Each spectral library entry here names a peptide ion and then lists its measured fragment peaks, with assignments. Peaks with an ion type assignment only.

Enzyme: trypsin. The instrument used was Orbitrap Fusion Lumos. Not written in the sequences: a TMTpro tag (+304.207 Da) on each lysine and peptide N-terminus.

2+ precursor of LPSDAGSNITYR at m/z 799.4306
```
1180.558 999 "y11"
418.298 643 "b1"
881.445 503 "y8"
390.303 322 "a1"
305.214 203 "intact tag"
717.409 130 "b4"
1046.543 80 "b8"
1162.546 71 "y11-H2O"
788.451 52 "b5"
1083.507 51 "y10"
1423.726 46 "b11"
321.154 42 "y2-NH3"
996.474 36 "y9"
649.333 35 "y5-NH3"
```
Probability correct: 0.99

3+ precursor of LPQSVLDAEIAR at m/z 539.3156
```
418.298 999 "b1"
674.347 392 "y6"
787.429 293 "y7"
712.434 245 "b4-H2O"
559.318 241 "y5"
730.440 138 "b4"
175.119 135 "y1"
643.410 133 "b3"
390.305 116 "a1"
359.241 80 "y3"
316.114 73 "int DAE"
973.527 65 "y9"
488.280 51 "y4"
305.214 47 "intact tag"
226.118 47 "int PQ"
```
Probability correct: 0.99

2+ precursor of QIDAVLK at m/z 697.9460
```
661.383 999 "b3"
831.487 981 "b5"
433.272 832 "b1"
451.319 790 "y1"
564.403 737 "y2"
732.420 701 "b4"
734.508 610 "y4"
944.572 514 "b6"
849.534 370 "y5"
962.618 334 "y6"
663.471 282 "y3"
546.355 276 "b2"
305.214 211 "intact tag"
405.277 166 "a1"
803.494 158 "a5"
689.434 116 "parent-NH3^2+"
518.362 101 "a2"
688.940 85 "parent-H2O^2+"
704.425 76 "a4"
399.223 29 "int IDAV"
916.574 29 "a6"
300.155 25 "int IDA"
814.464 20 "b5-NH3"
```
Probability correct: 0.99

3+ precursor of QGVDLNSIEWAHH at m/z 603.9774
```
704.390 999 "b4"
490.295 412 "b2"
433.273 262 "b1"
589.363 228 "b3"
275.125 210 "y2-H2O"
156.077 197 "y1"
679.294 185 "y5"
817.474 157 "b5"
110.071 152 "immonium H"
293.135 151 "y2"
550.250 131 "y4"
364.172 125 "y3"
201.123 86 "int SI"
395.182 85 "int WAH"
561.369 82 "a3"
661.283 78 "y5-H2O"
792.378 70 "y6"
879.408 70 "y7"
1000.539 69 "b7-H2O"
524.224 67 "int EWAH"
173.128 54 "int SI-CO"
993.449 52 "y8"
931.516 49 "b6"
159.091 48 "immonium W"
202.082 46 "int NS"
272.123 45 "int GVD"
305.215 40 "intact tag"
1018.552 38 "b7"
297.156 35 "int LNS-H2O"
229.118 34 "int DL"
209.103 34 "int AH"
473.269 30 "b2-NH3"
687.367 30 "b4-NH3"
976.430 29 "y8-NH3"
315.166 26 "int LNS"
343.161 23 "int DLN"
789.480 18 "a5"
405.281 17 "a1"
331.145 17 "y5-H2O^2+"
975.444 13 "y8-H2O"
1260.675 12 "b9"
990.556 12 "a7"
1106.546 10 "y9"
```
Probability correct: 0.99

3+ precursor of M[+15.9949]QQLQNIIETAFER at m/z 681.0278
```
865.437 999 "y7"
708.365 701 "b3"
452.248 660 "b1"
752.354 586 "y6"
1092.566 448 "y9"
623.311 386 "y5"
580.309 280 "b2"
821.446 271 "b4"
1220.626 217 "y10"
644.370 198 "b3-CH4SO"
978.527 187 "y8"
522.261 135 "y4"
175.118 126 "y1"
1203.597 110 "y10-NH3"
793.459 108 "a4"
734.345 106 "y6-H2O"
469.276 93 "int LQNI"
```
Probability correct: 0.99

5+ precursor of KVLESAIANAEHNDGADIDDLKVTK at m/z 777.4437
```
774.039 999 "parent-NH3^5+"
774.238 870 "parent-NH3^5+ isotope"
675.434 768 "b7^2+"
618.893 734 "b6^2+"
1006.556 624 "y13^2+"
774.437 552 "parent-NH3^5+ 2nd isotope"
598.912 547 "y5^2+"
717.062 538 "y14^3+"
701.052 525 "b14^3+"
803.491 518 "b10^2+"
868.013 484 "b11^2+"
949.540 481 "y12^2+"
710.951 468 "b8^2+"
892.025 432 "y11^2+"
552.366 423 "y2"
656.427 392 "y6^2+"
662.711 354 "b13^3+"
651.436 352 "y3"
624.696 339 "b12^3+"
451.319 332 "y1"
475.336 275 "b3^2+"
110.071 262 "immonium H"
539.858 239 "b4^2+"
583.374 237 "b5^2+"
418.795 203 "b2^2+"
827.998 197 "y9^2+"
1075.090 195 "y14^2+"
369.260 193 "b1^2+"
305.214 130 "intact tag"
542.371 124 "y4^2+"
1051.077 98 "b14^2+"
```
Probability correct: 0.99